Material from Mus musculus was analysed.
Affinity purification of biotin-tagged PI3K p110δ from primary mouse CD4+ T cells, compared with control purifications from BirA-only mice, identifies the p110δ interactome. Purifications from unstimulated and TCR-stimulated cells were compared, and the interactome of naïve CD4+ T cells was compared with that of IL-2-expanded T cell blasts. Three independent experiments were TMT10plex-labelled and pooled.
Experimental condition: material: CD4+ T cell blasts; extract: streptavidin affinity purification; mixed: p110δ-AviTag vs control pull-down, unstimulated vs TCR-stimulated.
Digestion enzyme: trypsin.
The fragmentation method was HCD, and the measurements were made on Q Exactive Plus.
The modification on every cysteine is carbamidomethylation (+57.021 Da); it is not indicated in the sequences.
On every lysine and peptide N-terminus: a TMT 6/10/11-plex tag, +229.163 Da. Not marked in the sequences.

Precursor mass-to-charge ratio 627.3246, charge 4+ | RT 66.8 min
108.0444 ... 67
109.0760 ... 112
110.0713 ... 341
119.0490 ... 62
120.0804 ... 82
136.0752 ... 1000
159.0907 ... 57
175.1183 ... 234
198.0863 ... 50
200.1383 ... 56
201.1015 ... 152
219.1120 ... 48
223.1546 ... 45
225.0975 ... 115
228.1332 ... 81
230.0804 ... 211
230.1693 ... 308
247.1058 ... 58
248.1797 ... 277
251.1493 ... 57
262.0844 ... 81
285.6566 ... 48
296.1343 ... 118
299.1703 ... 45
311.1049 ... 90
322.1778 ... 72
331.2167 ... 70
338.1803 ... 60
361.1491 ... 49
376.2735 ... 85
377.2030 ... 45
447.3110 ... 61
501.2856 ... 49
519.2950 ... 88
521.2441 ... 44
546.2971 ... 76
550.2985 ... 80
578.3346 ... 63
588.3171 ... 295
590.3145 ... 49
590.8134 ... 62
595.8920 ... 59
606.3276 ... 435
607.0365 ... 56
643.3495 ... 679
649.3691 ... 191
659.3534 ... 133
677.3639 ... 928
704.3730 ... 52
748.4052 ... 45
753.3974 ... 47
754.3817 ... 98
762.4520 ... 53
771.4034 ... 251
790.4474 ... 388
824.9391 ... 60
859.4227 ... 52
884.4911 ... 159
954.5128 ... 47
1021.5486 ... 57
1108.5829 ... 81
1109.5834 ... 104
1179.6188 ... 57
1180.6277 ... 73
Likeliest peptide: TTSSAIYM(+15.99)NLASHIQPGTVNR
Certainty: 99%
Chemical formula: C104[13C]4H177N30[15N]O35S; Monoisotopic mass: 2505.2849 Da; Precursor error: -6.2 ppm; Explained intensity: 79%; Protein: Transcriptional repressor p66-beta (Gatad2b, Q8VHR5); Location: 312-332; Observed mass: 2505.269 Da; Order not fixed by the main ion series: T2-S3, Y7-L10, G17-N20
Peak annotations:
immonium Y 136.0752
b5 677.3639
y6 643.3495
b4 606.3276
b6 790.4474
immonium H 110.0713
tag ion 230.1693
b4-H2O 588.3171
y7 771.4034
y1 175.1183
a5 649.3691
y8 884.4911
b5-H2O 659.3534
int ASH 296.1343
int SH 225.0975
y10 13C 1109.5834
y7-NH3 754.3817
int YM(+15.99) 311.1049
b3 519.2950
int NL 228.1332
y10 1108.5829
int M(+15.99)N 262.0844
y5 546.2971
y11 13C 1180.6277
y6++ 322.1778
b1 331.2167
a4 578.3346
y11++ 13C 590.8134
int SHI 338.1803
int HI 251.1493
y11 1179.6188
y9 1021.5486
int NL-CO 200.1383
a6 762.4520
b3-H2O 501.2856
y11++ 590.3145
y7-H2O 753.3974
int NLA 299.1703
y7-H2O++ 377.2030
int HI-CO 223.1546